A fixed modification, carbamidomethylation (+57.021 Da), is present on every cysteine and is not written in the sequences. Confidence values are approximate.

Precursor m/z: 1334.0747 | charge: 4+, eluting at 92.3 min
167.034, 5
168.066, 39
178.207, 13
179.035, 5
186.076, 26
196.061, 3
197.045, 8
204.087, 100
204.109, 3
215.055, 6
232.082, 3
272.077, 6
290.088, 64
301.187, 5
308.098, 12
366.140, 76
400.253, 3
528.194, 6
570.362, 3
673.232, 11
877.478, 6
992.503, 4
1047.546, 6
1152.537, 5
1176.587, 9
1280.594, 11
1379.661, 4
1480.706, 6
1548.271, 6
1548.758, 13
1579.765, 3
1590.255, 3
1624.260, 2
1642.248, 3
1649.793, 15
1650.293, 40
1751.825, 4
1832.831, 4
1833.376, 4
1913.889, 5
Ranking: no reliable match
Neutral mass: 5332.270 Da

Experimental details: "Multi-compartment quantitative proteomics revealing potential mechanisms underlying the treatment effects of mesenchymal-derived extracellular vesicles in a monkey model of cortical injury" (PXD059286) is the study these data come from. Organism: Macaca mulatta. The sample: material: depleted plasma; health: cortical injury of primary motor cortex; time: 14 days after injury (before second infusion). enzyme=trypsin. The mass spectrometer used was Orbitrap Fusion Lumos, with HCD as the fragmentation method.